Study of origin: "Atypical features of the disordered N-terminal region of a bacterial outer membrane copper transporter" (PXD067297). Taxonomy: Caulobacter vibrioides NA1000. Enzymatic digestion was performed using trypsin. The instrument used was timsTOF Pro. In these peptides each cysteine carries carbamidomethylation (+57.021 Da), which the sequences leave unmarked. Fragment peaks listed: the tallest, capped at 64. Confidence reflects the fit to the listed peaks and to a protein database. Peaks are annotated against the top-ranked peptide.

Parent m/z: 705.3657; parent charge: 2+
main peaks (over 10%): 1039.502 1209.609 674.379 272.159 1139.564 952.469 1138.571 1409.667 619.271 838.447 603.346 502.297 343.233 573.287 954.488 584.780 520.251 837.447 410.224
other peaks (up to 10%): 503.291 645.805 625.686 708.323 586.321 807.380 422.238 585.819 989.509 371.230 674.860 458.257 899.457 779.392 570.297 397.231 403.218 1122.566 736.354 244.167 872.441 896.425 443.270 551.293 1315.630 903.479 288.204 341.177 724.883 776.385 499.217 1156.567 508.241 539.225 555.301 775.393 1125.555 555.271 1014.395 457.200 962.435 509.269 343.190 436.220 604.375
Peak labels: 288.20 [y2 +LR], 502.30 [y4 +VD], 603.35 [y5 +T], 674.38 [y6 +A], 837.45 [y7 +Y], 952.47 [y8 +D], 1039.50 [y9 +S], 520.25 [y9++], 1138.57 [y10 +V], 1209.61 [y11 +A], 272.16 [b3 +TVA], 371.23 [b4 +V], 458.26 [b5 +S], 573.29 [b6 +D], 736.35 [b7 +Y], 807.38 [b8 +A], 586.32 [y5-NH3], 410.22 [y7-H2O++], 555.27 [b6-H2O], 244.17 [a3], 343.23 [a4], 779.39 [a8]
ID: TVAVSDYATVDLR
Probability correct: 99%
Formula: C61H100N16O22; Bonds covered: 9 of 12; Protein's organism: Caulobacter vibrioides; Measured neutral mass: 1408.717 Da; Order not shown by the fragments: T1-V2, V10-D11, L12-R13